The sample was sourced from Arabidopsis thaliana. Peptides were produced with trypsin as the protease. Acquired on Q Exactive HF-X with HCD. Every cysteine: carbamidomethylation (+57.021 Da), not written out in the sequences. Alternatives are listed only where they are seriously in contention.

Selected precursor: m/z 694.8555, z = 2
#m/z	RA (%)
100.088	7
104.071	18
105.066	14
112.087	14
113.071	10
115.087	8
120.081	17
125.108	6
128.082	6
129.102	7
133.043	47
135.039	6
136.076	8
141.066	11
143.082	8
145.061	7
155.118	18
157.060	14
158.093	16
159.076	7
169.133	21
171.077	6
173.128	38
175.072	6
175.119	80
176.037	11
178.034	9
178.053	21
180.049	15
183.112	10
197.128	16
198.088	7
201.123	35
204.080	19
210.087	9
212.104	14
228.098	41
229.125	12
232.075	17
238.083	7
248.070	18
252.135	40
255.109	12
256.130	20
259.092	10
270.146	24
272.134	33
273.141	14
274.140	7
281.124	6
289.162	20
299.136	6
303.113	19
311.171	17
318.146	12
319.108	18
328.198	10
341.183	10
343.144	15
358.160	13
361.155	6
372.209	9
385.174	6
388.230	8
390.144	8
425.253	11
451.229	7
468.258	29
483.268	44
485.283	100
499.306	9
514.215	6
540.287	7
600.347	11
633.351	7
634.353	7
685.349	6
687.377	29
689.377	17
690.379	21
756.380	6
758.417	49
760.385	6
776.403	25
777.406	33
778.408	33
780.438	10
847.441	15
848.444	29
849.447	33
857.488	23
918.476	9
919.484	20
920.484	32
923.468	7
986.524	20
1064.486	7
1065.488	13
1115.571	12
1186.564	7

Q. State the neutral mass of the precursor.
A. The expression (m/z − 1.00728) × 2 evaluates to 1387.696 Da.

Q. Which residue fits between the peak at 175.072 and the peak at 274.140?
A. The gap comes to 99.068. The residue that fits is valine (V), residue mass 99.068.

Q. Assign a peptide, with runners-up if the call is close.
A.
  SSVEEVASTGPGIR (99%)

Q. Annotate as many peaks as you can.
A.
175.119	y1
600.347	y6
687.377	y7
758.417	y8
857.488	y9
986.524	y10
1115.571	y11
175.072	b2
274.140	b3
158.093	y1-NH3
328.198	y3-NH3
425.253	y4-NH3
157.060	b2-H2O
256.130	b3-H2O
385.174	b4-H2O
514.215	b5-H2O
112.087	immonium R-NH3

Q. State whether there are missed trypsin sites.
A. It has none.

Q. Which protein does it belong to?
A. Glycolate oxidase 1 (GLO1, Q9LRR9), residues 111 to 124 (shared; other genes: 6).

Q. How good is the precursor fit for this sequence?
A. Expected m/z 694.8544; deviation +1.5 ppm.